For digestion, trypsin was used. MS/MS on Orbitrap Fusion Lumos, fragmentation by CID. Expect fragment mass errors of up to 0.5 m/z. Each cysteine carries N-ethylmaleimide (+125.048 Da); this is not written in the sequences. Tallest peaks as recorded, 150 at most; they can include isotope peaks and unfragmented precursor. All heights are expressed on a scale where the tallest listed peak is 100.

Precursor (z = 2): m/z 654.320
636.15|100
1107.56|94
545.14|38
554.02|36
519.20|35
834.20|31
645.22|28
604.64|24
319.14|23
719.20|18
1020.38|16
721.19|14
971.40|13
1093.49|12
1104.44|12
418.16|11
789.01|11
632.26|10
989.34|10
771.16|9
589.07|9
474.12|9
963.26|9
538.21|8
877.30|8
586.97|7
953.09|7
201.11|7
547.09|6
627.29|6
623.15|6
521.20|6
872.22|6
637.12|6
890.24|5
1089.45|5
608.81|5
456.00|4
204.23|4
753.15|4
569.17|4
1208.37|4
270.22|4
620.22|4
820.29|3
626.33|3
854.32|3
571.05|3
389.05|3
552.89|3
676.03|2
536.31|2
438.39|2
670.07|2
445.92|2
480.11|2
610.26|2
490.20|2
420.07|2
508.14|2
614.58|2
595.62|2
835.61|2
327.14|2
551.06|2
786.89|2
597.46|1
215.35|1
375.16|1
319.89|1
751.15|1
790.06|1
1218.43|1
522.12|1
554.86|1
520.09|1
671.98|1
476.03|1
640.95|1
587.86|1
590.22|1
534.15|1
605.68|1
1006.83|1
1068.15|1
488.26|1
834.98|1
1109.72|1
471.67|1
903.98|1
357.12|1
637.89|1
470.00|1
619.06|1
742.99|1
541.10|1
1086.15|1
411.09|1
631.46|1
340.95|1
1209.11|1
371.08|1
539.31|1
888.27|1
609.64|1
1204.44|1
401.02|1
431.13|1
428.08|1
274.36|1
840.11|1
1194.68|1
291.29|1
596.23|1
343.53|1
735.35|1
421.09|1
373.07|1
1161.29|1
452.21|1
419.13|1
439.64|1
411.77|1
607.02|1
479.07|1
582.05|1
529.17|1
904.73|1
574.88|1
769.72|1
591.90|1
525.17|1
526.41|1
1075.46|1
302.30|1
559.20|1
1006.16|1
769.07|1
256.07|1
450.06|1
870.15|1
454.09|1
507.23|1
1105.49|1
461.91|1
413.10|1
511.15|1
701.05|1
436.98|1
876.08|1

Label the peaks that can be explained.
[(204.23, "y2 +GK"), (319.14, "y3 +D"), (418.16, "y4 +V"), (519.20, "y5 +T"), (632.26, "y6 +I"), (719.20, "y7 +S"), (834.20, "y8 +D"), (963.26, "y9 +E"), (1020.38, "y10 +G"), (1107.56, "y11 +S"), (554.02, "y11++"), (1208.37, "y12 +T"), (604.64, "y12++"), (201.11, "b2 +VT"), (474.12, "b5 +SGE"), (589.07, "b6 +D"), (676.03, "b7 +S"), (890.24, "b9 +IT"), (989.34, "b10 +V"), (1104.44, "b11 +D"), (1089.45, "y11-H2O"), (545.14, "y11-H2O++"), (270.22, "b3-H2O"), (456.00, "b5-H2O"), (571.05, "b6-H2O"), (771.16, "b8-H2O"), (872.22, "b9-H2O"), (971.40, "b10-H2O"), (645.22, "precursor-H2O++"), (419.13, "y4 M+1"), (520.09, "y5 M+1"), (590.22, "b6 M+1"), (1105.49, "b11 M+1")]

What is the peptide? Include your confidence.
1. VTSGEDSITVDGK: 99%